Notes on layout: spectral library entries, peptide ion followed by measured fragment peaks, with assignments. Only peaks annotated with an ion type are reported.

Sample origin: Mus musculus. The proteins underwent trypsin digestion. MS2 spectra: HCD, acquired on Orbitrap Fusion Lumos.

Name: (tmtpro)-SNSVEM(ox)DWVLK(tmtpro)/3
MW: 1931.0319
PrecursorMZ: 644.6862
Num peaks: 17
102.055 9 immonium E
159.092 61 immonium W
263.070 12 M(ox)D internal
305.215 7 whole tag
374.102 16 EM(ox)D-H2O internal
392.112 11 EM(ox)D internal
451.320 66 y1
506.290 8 b2
564.405 100 y2
575.312 8 b3-H2O
593.323 26 b3
663.473 30 y3
692.391 47 b4
821.434 38 b5
968.466 8 b6
1019.496 17 b7-CH4SO
1083.496 44 b7
ID confidence: almost certain, 99%

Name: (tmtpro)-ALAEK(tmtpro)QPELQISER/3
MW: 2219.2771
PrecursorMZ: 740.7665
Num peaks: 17
175.119 38 y1
305.215 38 whole tag
376.252 46 b1
489.337 26 b2
560.374 19 b3
561.363 41 b5^2+
625.393 63 b6^2+
632.335 14 y5
689.419 16 b4
738.441 24 b8^2+
745.421 43 y6
766.442 22 y10^2+
859.013 26 b10^2+
866.490 14 y12^2+
923.028 35 y13^2+
971.517 100 y8
1099.578 27 y9
ID confidence: almost certain, 99%

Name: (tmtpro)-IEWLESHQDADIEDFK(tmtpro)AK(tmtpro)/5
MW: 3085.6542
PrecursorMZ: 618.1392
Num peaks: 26
102.055 9 immonium E
110.072 7 immonium H
120.081 30 immonium F
159.092 6 immonium W
305.215 24 whole tag
418.299 10 b1
451.321 29 y1
477.834 30 y3^2+
522.358 38 y2
547.343 15 b2
551.369 18 y4^2+
600.325 5 b7^2+
608.883 34 y5^2+
664.353 9 b8^2+
673.405 15 y6^2+
695.407 6 DFK(tmtpro) internal
721.867 22 b9^2+
733.423 15 b3
757.387 10 b10^2+
806.384 8 b11-NH3^2+
814.900 100 b11^2+
846.508 8 b4
871.441 8 b12^2+
975.550 11 b5
993.477 12 b14^2+
1062.575 9 b6
ID confidence: almost certain, 99%

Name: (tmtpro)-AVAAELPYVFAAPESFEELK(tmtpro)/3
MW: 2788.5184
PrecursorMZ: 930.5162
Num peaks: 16
120.081 18 immonium F
227.102 15 PE internal
233.128 17 PY-CO internal
261.123 28 PY internal
360.191 19 PYV internal
451.320 49 y1
475.321 10 b2
546.359 8 b3
564.404 29 y2
578.300 8 PYVFA internal
617.396 14 b4
746.438 75 b5
859.521 100 b6
969.562 8 y5
1056.592 11 y6
1282.682 33 y8
ID confidence: almost certain, 99%